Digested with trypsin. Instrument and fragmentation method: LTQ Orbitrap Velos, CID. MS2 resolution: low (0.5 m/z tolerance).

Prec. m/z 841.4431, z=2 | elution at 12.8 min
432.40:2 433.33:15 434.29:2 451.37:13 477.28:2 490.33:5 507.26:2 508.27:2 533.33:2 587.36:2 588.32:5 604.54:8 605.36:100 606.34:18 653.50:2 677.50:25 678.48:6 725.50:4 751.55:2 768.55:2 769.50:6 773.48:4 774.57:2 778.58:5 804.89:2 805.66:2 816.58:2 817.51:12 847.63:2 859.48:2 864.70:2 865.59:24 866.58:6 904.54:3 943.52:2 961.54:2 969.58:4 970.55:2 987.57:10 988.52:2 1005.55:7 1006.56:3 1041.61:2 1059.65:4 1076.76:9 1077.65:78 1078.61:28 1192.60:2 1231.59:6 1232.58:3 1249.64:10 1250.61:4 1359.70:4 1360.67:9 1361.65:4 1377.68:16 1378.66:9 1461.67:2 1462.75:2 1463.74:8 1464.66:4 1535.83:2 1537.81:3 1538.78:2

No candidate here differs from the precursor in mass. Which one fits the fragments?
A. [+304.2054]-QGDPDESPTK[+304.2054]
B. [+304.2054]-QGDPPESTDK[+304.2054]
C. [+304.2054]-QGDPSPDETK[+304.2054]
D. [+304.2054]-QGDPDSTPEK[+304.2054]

Result: D, [+304.2054]-QGDPDSTPEK[+304.2054]. Tally of matched b and y ions: 10 for A, 8 for B, 8 for C and 14 for D.

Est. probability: 0.99
Annotation: {"433.33": "b1", "451.37": "y1", "490.33": "b2", "587.36": "b3-H2O", "588.32": "b3-NH3", "605.36": "b3", "606.34": "b3 M+1", "677.50": "y3", "678.48": "y3 M+1", "778.58": "y4", "817.51": "b5", "865.59": "y5", "866.58": "y5 M+1", "904.54": "b6", "987.57": "b7-H2O", "1005.55": "b7", "1006.56": "b7 M+1", "1059.65": "y7-H2O", "1077.65": "y7", "1078.61": "y7 M+1", "1192.60": "y8", "1231.59": "b9", "1249.64": "y9", "1250.61": "y9 M+1"}